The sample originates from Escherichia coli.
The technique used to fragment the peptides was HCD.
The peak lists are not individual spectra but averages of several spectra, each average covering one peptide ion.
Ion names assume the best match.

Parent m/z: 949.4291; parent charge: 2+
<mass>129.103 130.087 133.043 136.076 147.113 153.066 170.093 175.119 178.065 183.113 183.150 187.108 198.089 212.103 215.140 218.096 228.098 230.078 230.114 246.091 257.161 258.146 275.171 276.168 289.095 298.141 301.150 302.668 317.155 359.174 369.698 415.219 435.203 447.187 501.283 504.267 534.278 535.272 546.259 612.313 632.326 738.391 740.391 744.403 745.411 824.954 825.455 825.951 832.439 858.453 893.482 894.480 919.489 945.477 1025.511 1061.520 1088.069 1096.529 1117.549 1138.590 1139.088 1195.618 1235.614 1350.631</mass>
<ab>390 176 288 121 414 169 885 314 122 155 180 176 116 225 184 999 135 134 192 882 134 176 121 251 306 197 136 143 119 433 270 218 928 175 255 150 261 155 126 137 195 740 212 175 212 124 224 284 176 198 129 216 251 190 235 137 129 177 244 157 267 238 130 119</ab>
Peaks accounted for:
147.113 y1 +K
504.267 y4 +DEI
632.326 y5 +Q
745.411 y6 +I
832.439 y7 +S
129.103 y1-H2O
130.087 y1-NH3
228.098 b3-H2O
First choice: STGTN(deam)SDSDLSSIQDEIK
Match confidence: probable, 90%
Modifications: deamidation on N5
Formula: C75H124N20O37
Monoisotopic mass: 1896.8436 Da
Bond coverage: 5 of 17
Stretches of unproven order: S1-S11, D15-I17